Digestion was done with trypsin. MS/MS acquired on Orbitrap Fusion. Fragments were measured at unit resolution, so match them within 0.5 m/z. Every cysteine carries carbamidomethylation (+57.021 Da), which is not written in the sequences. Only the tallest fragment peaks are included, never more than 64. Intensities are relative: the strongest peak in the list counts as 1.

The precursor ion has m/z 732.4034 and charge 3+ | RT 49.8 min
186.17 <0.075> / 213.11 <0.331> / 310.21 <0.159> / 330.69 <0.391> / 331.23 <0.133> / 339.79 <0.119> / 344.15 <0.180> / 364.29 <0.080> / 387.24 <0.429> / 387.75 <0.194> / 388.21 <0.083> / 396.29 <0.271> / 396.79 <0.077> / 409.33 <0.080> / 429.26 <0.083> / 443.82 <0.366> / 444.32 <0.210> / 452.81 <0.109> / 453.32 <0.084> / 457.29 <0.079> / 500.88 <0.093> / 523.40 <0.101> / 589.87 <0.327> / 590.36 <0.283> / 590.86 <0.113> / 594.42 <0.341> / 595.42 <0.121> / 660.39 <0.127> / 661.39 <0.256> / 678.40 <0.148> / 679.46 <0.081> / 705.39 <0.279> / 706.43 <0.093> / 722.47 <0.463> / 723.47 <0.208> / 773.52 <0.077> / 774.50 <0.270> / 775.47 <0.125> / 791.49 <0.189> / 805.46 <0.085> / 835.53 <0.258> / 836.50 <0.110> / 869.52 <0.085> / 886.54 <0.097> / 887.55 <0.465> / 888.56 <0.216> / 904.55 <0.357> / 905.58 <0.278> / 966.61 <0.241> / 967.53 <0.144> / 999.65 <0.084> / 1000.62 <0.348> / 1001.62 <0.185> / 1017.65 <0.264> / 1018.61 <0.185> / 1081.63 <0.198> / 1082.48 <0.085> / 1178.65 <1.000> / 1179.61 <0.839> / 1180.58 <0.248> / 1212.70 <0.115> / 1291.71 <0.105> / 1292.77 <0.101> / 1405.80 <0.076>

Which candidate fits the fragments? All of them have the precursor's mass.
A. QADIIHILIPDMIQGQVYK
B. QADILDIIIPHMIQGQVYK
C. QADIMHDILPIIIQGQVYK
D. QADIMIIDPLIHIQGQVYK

Candidate A. The b and y ion matches total 17 for A, 6 for B, 5 for C and 6 for D.

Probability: 0.99
Peaks accounted for: 310.21 y2 | 339.79 b6++ | 396.29 b7++ | 409.33 y3 | 452.81 b8++ | 523.40 b5-H2O | 589.87 y10++ | 594.42 y5 | 595.42 y5 13C | 660.39 b6-H2O | 661.39 b6-NH3 | 678.40 b6 | 679.46 b6 13C | 705.39 y6-NH3 | 706.43 y6-NH3 13C | 722.47 y6 | 723.47 y6 13C | 773.52 b7-H2O | 774.50 b7-NH3 | 775.47 b7-NH3 13C | 791.49 b7 | 835.53 y7 | 836.50 y7 13C | 886.54 b8-H2O | 887.55 b8-NH3 | 888.56 b8-NH3 13C | 904.55 b8 | 966.61 y8 | 967.53 y8 13C | 999.65 b9-H2O | 1017.65 b9 | 1018.61 b9 13C | 1081.63 y9 | 1082.48 y9 13C | 1178.65 y10 | 1179.61 y10 13C | 1212.70 b11-NH3 | 1291.71 y11 | 1292.77 y11 13C